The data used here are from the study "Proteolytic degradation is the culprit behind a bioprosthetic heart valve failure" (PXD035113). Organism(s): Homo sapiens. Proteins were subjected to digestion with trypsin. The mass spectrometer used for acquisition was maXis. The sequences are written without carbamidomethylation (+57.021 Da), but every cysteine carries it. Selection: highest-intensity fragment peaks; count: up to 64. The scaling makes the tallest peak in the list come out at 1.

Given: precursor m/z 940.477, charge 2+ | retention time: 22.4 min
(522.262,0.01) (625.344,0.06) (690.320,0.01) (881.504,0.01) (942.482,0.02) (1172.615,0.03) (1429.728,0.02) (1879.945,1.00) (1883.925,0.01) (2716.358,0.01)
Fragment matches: b5 at 522.262, y6 at 625.344, b6-H2O at 690.320, y8 at 881.504, y10 at 1172.615, y12 at 1429.728, precursor at 1879.945
Interpretation: SSYLAWYQQKPGQAPR 0.90
Molecular formula: C86H126N24O24 | Calculated mass: 1878.9377 Da | Matched intensity: 97% | Cleavages seen: 5 of 15 | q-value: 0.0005 | Observed mass: 1878.939 Da | Peptide ends: one end was not made by the enzyme